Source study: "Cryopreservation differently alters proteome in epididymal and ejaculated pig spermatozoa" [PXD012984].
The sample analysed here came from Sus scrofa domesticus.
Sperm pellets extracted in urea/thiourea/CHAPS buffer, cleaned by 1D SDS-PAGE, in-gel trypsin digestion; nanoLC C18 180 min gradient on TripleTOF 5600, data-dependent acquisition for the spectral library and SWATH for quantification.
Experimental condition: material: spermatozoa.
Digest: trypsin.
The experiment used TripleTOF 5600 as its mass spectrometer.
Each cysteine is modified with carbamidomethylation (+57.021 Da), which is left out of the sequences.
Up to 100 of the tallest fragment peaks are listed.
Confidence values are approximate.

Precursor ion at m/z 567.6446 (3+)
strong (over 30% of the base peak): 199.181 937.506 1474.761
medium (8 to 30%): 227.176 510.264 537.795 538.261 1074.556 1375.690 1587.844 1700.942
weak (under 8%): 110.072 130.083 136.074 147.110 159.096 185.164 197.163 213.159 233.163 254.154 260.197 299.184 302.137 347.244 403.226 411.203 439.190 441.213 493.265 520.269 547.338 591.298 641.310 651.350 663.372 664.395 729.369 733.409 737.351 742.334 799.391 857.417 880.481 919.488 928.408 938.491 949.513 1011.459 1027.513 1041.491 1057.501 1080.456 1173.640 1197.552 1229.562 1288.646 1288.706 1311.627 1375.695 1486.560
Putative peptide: IIVSDVHGFGEISSLK - confident
Modified residues: none
Formula: C77H125N19O24
Calculated mass: 1699.9145 Da
Mass error: -1.5 ppm
Share of listed intensity explained: 63%
Peak labels:
ion	m/z
Imm-H	110.072
y1	147.110
internal-IV-28	185.164
a2	199.181
internal-IV	213.159
b2	227.176
y2	260.197
internal-VSD	302.137
y5	547.338
y14-17(2+)	729.369
y7	733.409
y8	880.481
y9-18	919.488
y9	937.506
y10	1074.556
y11	1173.640
y12	1288.646
y13	1375.690
y14	1474.761
y15	1587.844